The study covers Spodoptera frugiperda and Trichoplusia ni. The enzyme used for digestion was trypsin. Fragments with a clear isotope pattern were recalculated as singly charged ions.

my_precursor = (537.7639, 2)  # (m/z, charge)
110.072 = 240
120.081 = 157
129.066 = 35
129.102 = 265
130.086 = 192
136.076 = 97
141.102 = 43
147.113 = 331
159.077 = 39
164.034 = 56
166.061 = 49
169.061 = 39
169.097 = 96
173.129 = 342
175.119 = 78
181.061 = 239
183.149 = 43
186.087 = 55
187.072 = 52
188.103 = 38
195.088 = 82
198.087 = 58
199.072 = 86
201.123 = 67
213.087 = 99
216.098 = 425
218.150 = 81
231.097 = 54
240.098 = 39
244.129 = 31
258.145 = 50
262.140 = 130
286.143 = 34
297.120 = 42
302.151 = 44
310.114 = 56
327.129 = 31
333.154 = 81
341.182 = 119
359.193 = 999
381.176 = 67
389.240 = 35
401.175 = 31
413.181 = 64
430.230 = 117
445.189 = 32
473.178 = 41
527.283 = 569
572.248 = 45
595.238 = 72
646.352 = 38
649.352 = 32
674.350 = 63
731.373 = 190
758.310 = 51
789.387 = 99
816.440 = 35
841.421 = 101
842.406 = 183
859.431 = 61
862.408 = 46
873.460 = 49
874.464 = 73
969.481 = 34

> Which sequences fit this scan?
SQQGFPAPDK
Posterior probability: 99%

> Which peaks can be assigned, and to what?
147.113 -> y1, 262.140 -> y2, 359.193 -> y3, 430.230 -> y4, 527.283 -> y5, 674.350 -> y6, 731.373 -> y7, 859.431 -> y8, 216.098 -> b2, 401.175 -> b4, 129.102 -> y1-H2O, 130.086 -> y1-NH3, 244.129 -> y2-H2O, 341.182 -> y3-H2O, 841.421 -> y8-H2O, 842.406 -> y8-NH3, 969.481 -> y9-H2O, 198.087 -> b2-H2O, 199.072 -> b2-NH3, 327.129 -> b3-NH3, 188.103 -> a2, 141.102 -> int. PA-CO, 169.097 -> int. PA, 186.087 -> int. QG, 213.087 -> int. PD, 302.151 -> int. GFP, 333.154 -> int. QGF, 381.176 -> int. PAPD, 120.081 -> immonium F

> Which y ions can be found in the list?
y1, y2, y3, y4, y5, y6, y7 and y8.